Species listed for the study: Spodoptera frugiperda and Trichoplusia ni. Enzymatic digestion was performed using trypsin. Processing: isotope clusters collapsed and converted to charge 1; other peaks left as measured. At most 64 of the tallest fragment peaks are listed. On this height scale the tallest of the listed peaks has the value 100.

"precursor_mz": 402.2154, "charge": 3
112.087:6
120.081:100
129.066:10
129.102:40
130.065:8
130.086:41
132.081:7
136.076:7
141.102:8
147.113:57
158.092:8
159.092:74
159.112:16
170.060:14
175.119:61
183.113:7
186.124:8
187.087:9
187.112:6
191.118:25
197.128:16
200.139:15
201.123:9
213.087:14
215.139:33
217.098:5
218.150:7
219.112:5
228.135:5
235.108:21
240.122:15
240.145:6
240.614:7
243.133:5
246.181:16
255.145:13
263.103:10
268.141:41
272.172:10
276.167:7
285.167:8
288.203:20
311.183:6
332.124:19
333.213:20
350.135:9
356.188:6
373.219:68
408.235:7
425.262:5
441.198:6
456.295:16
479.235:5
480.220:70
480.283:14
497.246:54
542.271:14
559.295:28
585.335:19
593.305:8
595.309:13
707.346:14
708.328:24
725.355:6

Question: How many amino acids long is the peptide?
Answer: The peptide has 10 residues.

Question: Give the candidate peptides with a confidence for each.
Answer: QRPDIDFSVK
Match probability: 0.99
Next best: -

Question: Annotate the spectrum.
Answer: {"112.087": "imm(R-NH3)", "120.081": "imm(F)", "129.102": "y(1)-H2O+", "130.086": "y(1)-NH3+", "147.113": "y(1)+", "213.087": "int PD", "217.098": "int FS-H2O", "235.108": "int FS", "240.122": "b(4)-H2O++", "240.614": "b(4)-NH3++", "246.181": "y(2)+", "263.103": "int DF", "268.141": "b(2)-NH3+", "285.167": "b(2)+", "332.124": "int DFS-H2O", "333.213": "y(3)+", "350.135": "int DFS", "441.198": "int PDID", "479.235": "b(4)-H2O+", "480.220": "b(4)-NH3+", "480.283": "y(4)+", "497.246": "b(4)+", "593.305": "b(5)-NH3+", "595.309": "y(5)+", "707.346": "b(6)-H2O+", "708.328": "b(6)-NH3+", "725.355": "b(6)+"}

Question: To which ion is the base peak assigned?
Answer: The peak at m/z 120.081 belongs to imm(F), i.e. the immonium ion of phenylalanine.

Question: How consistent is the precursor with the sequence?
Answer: The m/z should be 402.2155 in theory, so the error is -0.3 ppm.

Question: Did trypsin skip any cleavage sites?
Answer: None present.